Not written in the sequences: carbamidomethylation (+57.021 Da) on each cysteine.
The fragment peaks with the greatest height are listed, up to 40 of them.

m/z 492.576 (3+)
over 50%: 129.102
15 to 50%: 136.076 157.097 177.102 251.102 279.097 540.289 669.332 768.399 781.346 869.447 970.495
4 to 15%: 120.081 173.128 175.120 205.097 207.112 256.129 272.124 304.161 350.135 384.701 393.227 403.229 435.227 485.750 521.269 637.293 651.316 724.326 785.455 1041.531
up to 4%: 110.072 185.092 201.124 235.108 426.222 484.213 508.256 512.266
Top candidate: GVDYATTVEHVER (very high)
Intensity explained: 80% | Bond coverage: 11 of 12 | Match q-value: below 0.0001 | Measured neutral mass: 1474.706 Da | Residues the ladder does not order: G1-V2
Peak assignments: 110.072 (immonium H) | 129.102 (a2) | 136.076 (immonium Y) | 157.097 (b2) | 173.128 (int TV-CO) | 175.120 (y1) | 201.124 (int TV) | 207.112 (int YA-CO) | 235.108 (int YA) | 251.102 (int DY-CO) | 272.124 (b3) | 279.097 (int DY) | 304.161 (y2) | 350.135 (int DYA) | 384.701 (y6++) | 403.229 (y3) | 426.222 (y7-H2O++) | 435.227 (y7++) | 485.750 (y8++) | 512.266 (y9-H2O++) | 521.269 (y9++) | 540.289 (y4) | 669.332 (y5) | 768.399 (y6) | 869.447 (y7) | 970.495 (y8) | 1041.531 (y9)

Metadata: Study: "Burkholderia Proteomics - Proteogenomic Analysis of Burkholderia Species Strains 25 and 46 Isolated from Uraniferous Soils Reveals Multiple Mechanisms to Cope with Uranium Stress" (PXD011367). Organism(s): Burkholderia sp. H5.7(2011). Conditions of this sample: strain: SRS-46; genome: SAMN08567954; material: cells; treatment: uranyl nitrate; dose: 1000 µM uranium; time: 1 day; medium: 4 M medium with 0.04% yeast extract. Enzymatic digestion was performed using trypsin. Instrument of acquisition: Q Exactive.